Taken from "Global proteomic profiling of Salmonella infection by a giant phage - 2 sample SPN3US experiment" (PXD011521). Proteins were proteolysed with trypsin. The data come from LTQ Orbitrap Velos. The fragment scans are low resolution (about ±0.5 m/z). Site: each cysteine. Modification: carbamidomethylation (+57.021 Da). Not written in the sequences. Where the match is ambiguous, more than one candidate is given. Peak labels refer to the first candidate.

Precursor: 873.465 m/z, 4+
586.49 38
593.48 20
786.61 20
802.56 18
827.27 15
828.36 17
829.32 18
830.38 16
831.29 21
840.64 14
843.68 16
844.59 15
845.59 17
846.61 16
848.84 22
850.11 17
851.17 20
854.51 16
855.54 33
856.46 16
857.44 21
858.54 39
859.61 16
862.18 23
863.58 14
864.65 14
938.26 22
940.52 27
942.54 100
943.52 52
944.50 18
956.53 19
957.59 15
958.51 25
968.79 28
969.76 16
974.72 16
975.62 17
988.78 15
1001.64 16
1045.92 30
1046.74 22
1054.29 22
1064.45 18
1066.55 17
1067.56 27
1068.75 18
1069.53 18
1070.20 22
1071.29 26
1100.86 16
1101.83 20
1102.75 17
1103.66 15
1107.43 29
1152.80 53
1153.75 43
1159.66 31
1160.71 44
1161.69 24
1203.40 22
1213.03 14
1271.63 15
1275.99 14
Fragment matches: 845.59 y7; 858.54 y15^2+; 940.52 y8-H2O; 958.51 y8; 1054.29 y18^2+; 1066.55 b19^2+; 1067.56 b10; 1068.75 b10 isotope; 1152.80 b21^2+; 1271.63 b12
Call: VAIANVLKEEGFIEDFKVEGDTKP(ox)ELELTLK 0.45
Neutral mass: 3489.831 Da